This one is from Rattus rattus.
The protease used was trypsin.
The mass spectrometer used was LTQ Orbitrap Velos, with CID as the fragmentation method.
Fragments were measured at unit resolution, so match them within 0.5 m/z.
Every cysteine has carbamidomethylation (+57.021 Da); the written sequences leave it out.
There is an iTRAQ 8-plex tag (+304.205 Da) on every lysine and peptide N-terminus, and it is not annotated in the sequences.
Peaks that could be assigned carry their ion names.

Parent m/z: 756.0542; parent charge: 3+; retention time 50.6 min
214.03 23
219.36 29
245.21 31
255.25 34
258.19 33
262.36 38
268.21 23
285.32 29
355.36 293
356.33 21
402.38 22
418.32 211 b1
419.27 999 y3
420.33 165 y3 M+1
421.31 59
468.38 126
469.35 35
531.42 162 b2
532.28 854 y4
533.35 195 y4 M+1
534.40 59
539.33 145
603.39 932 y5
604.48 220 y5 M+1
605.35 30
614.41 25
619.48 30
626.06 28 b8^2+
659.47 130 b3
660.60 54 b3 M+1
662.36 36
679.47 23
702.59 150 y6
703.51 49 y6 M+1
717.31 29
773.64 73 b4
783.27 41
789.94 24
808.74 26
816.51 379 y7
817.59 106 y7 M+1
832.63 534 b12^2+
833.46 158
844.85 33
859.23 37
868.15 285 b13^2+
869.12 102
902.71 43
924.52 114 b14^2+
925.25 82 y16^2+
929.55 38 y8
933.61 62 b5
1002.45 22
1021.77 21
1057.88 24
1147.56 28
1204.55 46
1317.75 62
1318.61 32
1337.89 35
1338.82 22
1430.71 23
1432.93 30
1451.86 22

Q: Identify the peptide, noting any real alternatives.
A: LLQNCSDDSLNVALPM[+15.9949]R (confidence 0.99)

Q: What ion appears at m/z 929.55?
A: m/z 929.55 represents y8, namely the last 8 residues (LNVALPMR), charge 1+.

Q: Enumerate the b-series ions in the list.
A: b1, b2, b3, b4, b5, b8, b12, b13 and b14.

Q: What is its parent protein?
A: Ubiquitin-protein ligase E3C (Ube3c, D3ZHB7, Rattus norvegicus), residues 154 to 170.

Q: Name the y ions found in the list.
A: y3, y4, y5, y6, y7, y8 and y16.